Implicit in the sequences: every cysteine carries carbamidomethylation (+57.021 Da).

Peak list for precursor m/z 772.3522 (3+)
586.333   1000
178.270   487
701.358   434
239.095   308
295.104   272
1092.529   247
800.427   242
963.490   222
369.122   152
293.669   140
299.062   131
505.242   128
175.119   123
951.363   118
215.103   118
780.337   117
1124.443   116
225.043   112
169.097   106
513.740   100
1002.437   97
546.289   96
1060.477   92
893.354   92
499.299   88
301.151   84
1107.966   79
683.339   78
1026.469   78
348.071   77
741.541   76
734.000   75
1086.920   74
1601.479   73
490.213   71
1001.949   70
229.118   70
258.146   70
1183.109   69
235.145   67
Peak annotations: nothing assigned
Candidates, best first: none found
Precursor neutral mass: 2314.035 Da

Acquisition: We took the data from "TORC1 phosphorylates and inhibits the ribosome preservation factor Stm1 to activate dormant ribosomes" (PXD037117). Species in the dataset: Saccharomyces cerevisiae and Homo sapiens. Sample details: extract: phosphopeptides (Fe(III)-IMAC enrichment). Source instrument: Orbitrap Fusion Lumos.